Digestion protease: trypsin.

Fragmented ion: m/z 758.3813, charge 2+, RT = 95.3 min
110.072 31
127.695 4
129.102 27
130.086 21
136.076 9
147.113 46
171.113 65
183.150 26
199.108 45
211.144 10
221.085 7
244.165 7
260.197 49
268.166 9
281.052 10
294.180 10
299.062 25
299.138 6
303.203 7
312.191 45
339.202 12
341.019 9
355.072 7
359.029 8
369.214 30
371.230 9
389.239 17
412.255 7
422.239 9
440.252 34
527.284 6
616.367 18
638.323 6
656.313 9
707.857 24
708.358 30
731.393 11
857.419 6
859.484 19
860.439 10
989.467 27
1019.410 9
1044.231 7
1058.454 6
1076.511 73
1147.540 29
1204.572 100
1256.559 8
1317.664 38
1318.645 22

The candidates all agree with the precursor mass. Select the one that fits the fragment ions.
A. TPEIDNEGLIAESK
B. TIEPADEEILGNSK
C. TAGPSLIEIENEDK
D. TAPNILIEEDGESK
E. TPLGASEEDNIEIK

Answer: E (TPLGASEEDNIEIK).

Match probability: 99%
Matched peaks:
  147.11 y1
  260.20 y2
  389.24 y3
  616.37 y5
  731.39 y6
  860.44 y7
  989.47 y8
  1076.51 y9
  1147.54 y10
  1204.57 y11
  1317.66 y12
  707.86 y13++
  199.11 b2
  312.19 b3
  369.21 b4
  440.25 b5
  527.28 b6
  1256.56 b12
  129.10 y1-H2O
  130.09 y1-NH3
  371.23 y3-H2O
  294.18 b3-H2O
  422.24 b5-H2O
  638.32 b7-H2O
  171.11 a2
  412.26 a5
  183.15 PL-CO internal
  211.14 PL internal
  268.17 PLG internal
  339.20 PLGA internal
  708.36 y13++ 13C